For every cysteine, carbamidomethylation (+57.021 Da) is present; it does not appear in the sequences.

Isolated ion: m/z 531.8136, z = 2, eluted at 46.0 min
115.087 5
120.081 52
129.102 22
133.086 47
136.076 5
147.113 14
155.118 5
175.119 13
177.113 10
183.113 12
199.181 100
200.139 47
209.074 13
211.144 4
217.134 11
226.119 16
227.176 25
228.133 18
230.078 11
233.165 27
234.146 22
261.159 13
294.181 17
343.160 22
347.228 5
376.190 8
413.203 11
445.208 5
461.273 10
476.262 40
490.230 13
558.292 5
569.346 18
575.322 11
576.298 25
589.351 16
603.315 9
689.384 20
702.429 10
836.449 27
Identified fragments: {"imm. F": 120.081, "y1-H2O": 129.102, "y1": 147.113, "a2": 199.181, "b2": 227.176, "y2": 234.146, "int. LN[Deamidated]N": 343.160, "y3": 347.228, "y4": 461.273, "int. FLN[Deamidated]N": 490.230, "y5-H2O": 558.292, "y5": 576.298, "y6": 689.384, "y7": 836.449}
Ranking:
- LLFLN[Deamidated]NISK [fairly confident]
Chemical formula: C50H83N11O14
Calculated mass: 1061.6121 Da
Intensity explained: 47%
Measured neutral mass: 1061.613 Da

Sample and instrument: Sample organism: Homo sapiens. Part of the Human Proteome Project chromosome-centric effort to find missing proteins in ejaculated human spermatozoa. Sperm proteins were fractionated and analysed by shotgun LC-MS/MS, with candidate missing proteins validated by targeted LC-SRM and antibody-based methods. Recorded for this sample: material: ejaculated spermatozoa. Peptides were produced with trypsin as the protease. The experiment used HCD for fragmentation.